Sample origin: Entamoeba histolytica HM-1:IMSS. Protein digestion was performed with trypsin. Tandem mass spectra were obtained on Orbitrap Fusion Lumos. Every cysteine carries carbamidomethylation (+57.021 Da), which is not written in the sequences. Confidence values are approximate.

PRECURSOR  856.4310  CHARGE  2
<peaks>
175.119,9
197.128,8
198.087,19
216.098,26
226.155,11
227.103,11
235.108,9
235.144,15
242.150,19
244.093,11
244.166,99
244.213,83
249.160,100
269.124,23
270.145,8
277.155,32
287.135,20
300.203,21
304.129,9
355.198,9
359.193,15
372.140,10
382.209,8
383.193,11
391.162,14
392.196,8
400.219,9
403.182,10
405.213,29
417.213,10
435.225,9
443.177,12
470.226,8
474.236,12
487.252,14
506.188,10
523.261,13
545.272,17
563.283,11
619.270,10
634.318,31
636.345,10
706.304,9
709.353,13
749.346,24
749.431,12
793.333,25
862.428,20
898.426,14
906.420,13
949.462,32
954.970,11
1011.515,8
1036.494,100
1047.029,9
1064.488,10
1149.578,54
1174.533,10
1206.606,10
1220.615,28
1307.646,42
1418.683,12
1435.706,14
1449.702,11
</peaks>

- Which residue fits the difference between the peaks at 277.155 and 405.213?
  With a residue mass of 128.059, glutamine (Q) matches the gap of 128.058.

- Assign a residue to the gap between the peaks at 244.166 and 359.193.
  With a residue mass of 115.027, aspartate (D) matches the gap of 115.027.

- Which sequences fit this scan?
    YIQSAISSLDFQDPK (prob. 0.99)

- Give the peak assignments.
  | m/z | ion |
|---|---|
| 198.087 | int. QS-H2O |
| 216.098 | int. QS |
| 226.155 | y2-H2O |
| 242.150 | int. IQ |
| 244.093 | int. QD |
| 244.166 | y2 |
| 249.160 | a2 |
| 269.124 | int. QSA-H2O |
| 277.155 | b2 |
| 287.135 | int. QSA |
| 359.193 | y3 |
| 391.162 | int. DFQ |
| 400.219 | int. IQSA |
| 403.182 | int. SSLD |
| 405.213 | b3 |
| 470.226 | y4-NH3 |
| 474.236 | b4-H2O |
| 487.252 | y4 |
| 506.188 | int. DFQD |
| 545.272 | b5-H2O |
| 563.283 | b5 |
| 634.318 | y5 |
| 709.353 | y13-H2O++ |
| 749.346 | y6 |
| 862.428 | y7 |
| 949.462 | y8 |
| 1036.494 | y9 |
| 1149.578 | y10 |
| 1220.615 | y11 |
| 1307.646 | y12 |
| 1418.683 | y13-NH3 |
| 1435.706 | y13 |

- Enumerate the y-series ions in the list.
  y2, y3, y4, y5, y6, y7, y8, y9, y10, y11, y12 and y13.

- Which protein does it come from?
  Vta1/callose synthase N-terminal domain-containing protein (EHI_010040, C4M0R8), residues 245 to 259.

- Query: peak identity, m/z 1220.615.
  Ion: y11. m/z: 1220.615. Corresponds to the last 11 residues (AISSLDFQDPK), charge 1+.

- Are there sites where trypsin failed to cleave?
  Count: 0.